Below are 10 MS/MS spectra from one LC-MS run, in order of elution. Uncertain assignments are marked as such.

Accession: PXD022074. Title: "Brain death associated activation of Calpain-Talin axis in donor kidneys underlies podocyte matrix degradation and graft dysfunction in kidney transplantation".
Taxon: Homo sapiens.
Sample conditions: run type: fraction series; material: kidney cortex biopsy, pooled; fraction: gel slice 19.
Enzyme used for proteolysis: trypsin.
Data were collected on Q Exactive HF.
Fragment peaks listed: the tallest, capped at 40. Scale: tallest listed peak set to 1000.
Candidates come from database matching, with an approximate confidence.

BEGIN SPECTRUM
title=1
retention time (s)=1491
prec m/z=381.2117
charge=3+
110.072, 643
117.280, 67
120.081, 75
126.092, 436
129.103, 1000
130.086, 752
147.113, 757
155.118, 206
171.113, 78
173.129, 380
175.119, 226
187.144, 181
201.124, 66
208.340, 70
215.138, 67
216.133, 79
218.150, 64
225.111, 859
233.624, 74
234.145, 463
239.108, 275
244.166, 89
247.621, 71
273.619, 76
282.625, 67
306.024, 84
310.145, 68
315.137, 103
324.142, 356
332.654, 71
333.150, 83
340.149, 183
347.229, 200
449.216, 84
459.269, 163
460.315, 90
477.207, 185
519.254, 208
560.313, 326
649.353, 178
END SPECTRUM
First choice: [+42.0106]-KDAHSTLLSK
Confidence: 0.85
Matched intensity: 60%; Backbone bonds with an ion: 6 of 9; Protein match: Protein NipSnap homolog 1 (NIPSNAP1, Q9BPW8); Protein positions: 56-65
Interpreted peaks:
immonium H 110.072
y1-H2O 129.103
y1-NH3 130.086
y1 147.113
b1 171.113
internal LS-CO 173.129
internal TL-CO 187.144
internal LS 201.124
internal TL 215.138
y2-H2O 216.133
y2 234.145
b4-NH3^2 239.108
b4^2 247.621
b5-NH3^2 282.625
b6-H2O^2 332.654
b6-NH3^2 333.150
b3-NH3 340.149
y3 347.229
y4 460.315
b4-NH3 477.207

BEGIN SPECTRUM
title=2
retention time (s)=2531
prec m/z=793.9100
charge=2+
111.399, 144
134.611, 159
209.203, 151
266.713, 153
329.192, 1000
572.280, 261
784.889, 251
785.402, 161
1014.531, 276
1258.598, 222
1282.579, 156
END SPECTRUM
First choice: RFPGSLAAVDQDGPR as its M+1 isotope
Confidence: 0.60
Interpreted peaks:
y3 329.192
y5 572.280
precursor-NH3^2 784.889
b10 1014.531

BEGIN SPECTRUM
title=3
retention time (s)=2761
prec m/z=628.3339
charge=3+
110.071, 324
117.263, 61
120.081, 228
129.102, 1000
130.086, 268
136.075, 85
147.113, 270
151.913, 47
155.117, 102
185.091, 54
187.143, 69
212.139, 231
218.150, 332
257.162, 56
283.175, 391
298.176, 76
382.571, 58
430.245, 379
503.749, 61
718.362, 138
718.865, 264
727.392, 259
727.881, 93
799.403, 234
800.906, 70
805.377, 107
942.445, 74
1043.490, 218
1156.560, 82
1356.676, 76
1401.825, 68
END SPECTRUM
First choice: [+26.0157]-AGKFPSLLTHNENMVAK
Confidence: 0.90
Matched intensity: 75%; Backbone bonds with an ion: 10 of 16; Protein match: Large ribosomal subunit protein uL1 (RPL10A, P62906); Protein positions: 131-147
Interpreted peaks:
immonium H 110.071
immonium F 120.081
y1-H2O 129.102
y1-NH3 130.086
y1 147.113
internal PS 185.091
y2 218.150
b3 283.175
internal PSL 298.176
b4 430.245
b13^2 718.362
y13-NH3^2 718.865
y14^2 800.906
y7 805.377
y8 942.445
y9 1043.490
y10 1156.560
y12 1356.676

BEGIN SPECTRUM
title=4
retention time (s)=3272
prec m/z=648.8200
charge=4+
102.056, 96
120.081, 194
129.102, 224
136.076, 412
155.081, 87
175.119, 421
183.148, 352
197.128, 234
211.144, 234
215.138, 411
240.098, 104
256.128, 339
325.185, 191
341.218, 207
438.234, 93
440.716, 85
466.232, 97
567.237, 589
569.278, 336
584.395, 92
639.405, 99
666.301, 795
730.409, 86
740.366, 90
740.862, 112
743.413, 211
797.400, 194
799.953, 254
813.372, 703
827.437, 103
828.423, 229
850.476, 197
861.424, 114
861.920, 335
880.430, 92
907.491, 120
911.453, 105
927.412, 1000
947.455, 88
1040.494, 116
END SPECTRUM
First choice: EIEQEAAVELSQ[+0.9840]LRDPQHDLDR
Confidence: 0.75
Interpreted peaks:
a1 102.056
y1 175.119
a2 215.138
y7^2 440.716
y12^2 740.862
y13^2 797.400
y14^2 861.920
y7 880.430
y15^2 911.453

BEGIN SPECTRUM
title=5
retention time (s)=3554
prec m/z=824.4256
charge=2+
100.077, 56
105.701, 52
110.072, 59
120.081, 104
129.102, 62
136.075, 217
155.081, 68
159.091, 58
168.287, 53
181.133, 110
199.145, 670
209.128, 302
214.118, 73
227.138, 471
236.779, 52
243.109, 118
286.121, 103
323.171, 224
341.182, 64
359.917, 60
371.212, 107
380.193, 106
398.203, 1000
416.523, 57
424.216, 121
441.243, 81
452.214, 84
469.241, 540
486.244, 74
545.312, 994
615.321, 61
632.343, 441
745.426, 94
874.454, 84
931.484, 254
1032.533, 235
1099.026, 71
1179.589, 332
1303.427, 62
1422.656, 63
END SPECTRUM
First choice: [+26.0157]-VTNGAFTGEISPGMIK
Confidence: 0.90
Matched intensity: 83%; Backbone bonds with an ion: 10 of 15; Protein match: Triosephosphate isomerase (TPI1, P60174); Protein positions: 70-85
Interpreted peaks:
immonium F 120.081
y1-H2O 129.102
internal PG 155.081
a2 199.145
b2-H2O 209.128
b2 227.138
internal NGA 243.109
internal PGM 286.121
b3-H2O 323.171
b3 341.182
b4-H2O 380.193
b4 398.203
a5 441.243
b5-NH3 452.214
b5 469.241
y5 545.312
y6-NH3 615.321
y6 632.343
y7 745.426
y8 874.454
y9 931.484
y10 1032.533
y11 1179.589

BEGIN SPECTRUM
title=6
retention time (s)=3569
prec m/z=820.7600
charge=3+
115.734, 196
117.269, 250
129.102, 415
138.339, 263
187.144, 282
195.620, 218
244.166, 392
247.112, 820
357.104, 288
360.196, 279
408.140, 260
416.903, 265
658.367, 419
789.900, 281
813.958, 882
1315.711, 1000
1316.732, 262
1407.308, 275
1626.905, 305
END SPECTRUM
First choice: DGDSVM[+15.9949]VLPTIPEEEAKKLFPK as its M+1 isotope
Confidence: 0.60
Interpreted peaks:
y1-H2O 129.102
y2 244.166
internal VM[+15.9949] 247.112
b4-H2O 357.104
internal M[+15.9949]VL 360.196
y11^2 658.367
y14^2 813.958
y11 1315.711
y14 1626.905

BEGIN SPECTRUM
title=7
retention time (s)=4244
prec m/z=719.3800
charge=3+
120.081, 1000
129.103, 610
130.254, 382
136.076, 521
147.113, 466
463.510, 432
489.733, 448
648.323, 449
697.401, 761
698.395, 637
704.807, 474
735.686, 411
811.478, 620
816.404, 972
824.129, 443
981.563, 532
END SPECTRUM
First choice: N[+0.9840]RELAILLGMLDPAEKDEK
Confidence: 0.80
Interpreted peaks:
y1-H2O 129.103
y1 147.113
y5 648.323
b6 698.395
b7 811.478
y7 816.404
b9 981.563

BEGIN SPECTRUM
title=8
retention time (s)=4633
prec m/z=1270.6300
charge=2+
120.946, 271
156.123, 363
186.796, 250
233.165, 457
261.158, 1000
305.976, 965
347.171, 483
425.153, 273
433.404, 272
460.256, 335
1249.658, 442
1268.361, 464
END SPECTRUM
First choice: LFAQLAGDDMEVSATELM[+15.9949]NILNK as its M+1 isotope
Confidence: 0.60
Interpreted peaks:
a2 233.165
b2 261.158
internal FAQ 347.171
b4 460.256
y11 1249.658

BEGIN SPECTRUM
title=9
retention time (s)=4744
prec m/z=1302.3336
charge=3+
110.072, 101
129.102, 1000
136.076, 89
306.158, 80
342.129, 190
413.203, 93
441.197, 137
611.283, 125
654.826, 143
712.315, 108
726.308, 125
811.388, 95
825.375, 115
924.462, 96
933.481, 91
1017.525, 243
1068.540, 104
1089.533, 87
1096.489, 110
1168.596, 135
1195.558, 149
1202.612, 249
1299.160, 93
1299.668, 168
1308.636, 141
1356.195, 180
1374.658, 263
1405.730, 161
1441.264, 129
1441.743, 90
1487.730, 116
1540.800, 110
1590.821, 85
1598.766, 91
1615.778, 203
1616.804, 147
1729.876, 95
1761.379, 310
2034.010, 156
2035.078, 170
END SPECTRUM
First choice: C[+39.9949]LKPEDVAEAVIYVLSTPAHIQIGDIQMRPTEQVT
Confidence: 0.35
Interpreted peaks:
immonium H 110.072
immonium Y 136.076
internal PED 342.129
internal PEDV 441.197
b5 611.283
b12^2 654.826
b6 726.308
b7 825.375
y16-H2O^2 924.462
y16^2 933.481
y18^2 1017.525
y9 1089.533
b10 1096.489
b11 1195.558
y10 1202.612
y23^2 1299.160
y23^2+i 1299.668
b12 1308.636
y12 1374.658
y13 1487.730
y28^2 1540.800
y14-NH3 1598.766
y18 2034.010

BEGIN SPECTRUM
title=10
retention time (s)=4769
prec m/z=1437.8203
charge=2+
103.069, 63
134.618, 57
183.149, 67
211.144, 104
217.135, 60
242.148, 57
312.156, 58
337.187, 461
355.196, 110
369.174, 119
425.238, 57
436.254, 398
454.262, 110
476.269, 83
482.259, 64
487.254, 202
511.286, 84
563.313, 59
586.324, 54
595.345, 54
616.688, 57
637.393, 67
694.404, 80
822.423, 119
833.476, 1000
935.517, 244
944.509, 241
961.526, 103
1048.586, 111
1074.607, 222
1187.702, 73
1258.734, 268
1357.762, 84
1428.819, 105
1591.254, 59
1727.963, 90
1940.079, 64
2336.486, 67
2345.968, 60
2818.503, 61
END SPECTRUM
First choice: [+26.0157]-ALGSVGPVDLLVNNAAVALLQPFLEVTK
Confidence: 0.90
Matched intensity: 87%; Backbone bonds with an ion: 15 of 27; Protein match: L-xylulose reductase (DCXR, Q7Z4W1); Protein positions: 70-97
Interpreted peaks:
a2 183.149
b2 211.144
internal LQ 242.148
internal PVD 312.156
b4-H2O 337.187
b4 355.196
internal GPVD 369.174
internal PVDL 425.238
b5-H2O 436.254
b5 454.262
y4 476.269
internal PFLE 487.254
b6 511.286
internal PFLEV 586.324
internal PVDLLV 637.393
b9 822.423
y7 833.476
b10 935.517
y8-NH3 944.509
y8 961.526
b11 1048.586
y9 1074.607
y10 1187.702
y11 1258.734
b14-H2O 1357.762
y13 1428.819
y16 1727.963
y18 1940.079